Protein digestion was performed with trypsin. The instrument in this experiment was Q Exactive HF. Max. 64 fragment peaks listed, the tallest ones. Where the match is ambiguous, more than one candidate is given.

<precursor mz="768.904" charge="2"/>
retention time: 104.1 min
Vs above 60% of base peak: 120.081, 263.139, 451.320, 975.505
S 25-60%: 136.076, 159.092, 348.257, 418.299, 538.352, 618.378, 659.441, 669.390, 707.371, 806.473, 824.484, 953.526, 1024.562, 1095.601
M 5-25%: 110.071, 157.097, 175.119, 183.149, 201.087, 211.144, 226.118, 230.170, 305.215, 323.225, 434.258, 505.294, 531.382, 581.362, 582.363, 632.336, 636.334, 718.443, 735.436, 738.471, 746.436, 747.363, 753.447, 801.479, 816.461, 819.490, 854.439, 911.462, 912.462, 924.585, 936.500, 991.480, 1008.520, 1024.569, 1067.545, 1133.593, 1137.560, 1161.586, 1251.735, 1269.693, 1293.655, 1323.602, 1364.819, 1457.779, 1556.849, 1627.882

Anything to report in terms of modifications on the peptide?
Yes. Present: a TMTpro tag on the N-terminus.

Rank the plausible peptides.
1. [TMTpro]-EALQNDWLPF (99%)

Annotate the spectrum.
y2 = 263.139 | b1 = 434.258 | b2 = 505.294 | b3 = 618.378 | b4 = 746.436 | b6 = 975.505 | b7 = 1161.586 | a4 = 718.443 | a7 = 1133.593 | immonium F = 120.081 | immonium W = 159.092 | intact tag = 305.215

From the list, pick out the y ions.
y2.